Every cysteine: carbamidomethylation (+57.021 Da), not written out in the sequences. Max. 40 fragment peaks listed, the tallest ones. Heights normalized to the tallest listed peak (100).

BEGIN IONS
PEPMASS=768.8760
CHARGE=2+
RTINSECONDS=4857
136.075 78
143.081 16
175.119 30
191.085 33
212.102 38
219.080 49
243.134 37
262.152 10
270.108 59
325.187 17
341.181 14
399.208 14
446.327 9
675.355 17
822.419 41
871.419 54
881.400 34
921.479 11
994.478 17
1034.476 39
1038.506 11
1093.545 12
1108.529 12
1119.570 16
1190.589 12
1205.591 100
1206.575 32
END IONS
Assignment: SMIPNLLNSNYDR (0.99)
Modified residues: none | Error: -1.8 ppm | Matched intensity: 50% | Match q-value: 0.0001 | Protein: Replication restart protein PriA (priA, A0AAX1JZV9) | Protein positions: 102-114 | Species: Streptococcus mutans | Measured neutral mass: 1535.737 Da | Residues the ladder does not order: S1-M2, L7-D12
Interpreted peaks:
175.119  y1
881.400  y7
994.478  y8
1108.529  y9
1205.591  y10
219.080  b2
191.085  a2
212.102  int PN
325.187  int IPN
136.075  imm Y

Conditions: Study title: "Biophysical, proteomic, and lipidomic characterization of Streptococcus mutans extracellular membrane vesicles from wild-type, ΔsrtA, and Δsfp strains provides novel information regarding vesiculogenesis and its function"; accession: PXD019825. Species of origin: Streptococcus mutans serotype C. Sample details: material: cytoplasmic membrane; medium: Terleckyj defined medium; genotype: sfp deletion. Cleaved with trypsin. Source instrument: Q Exactive HF.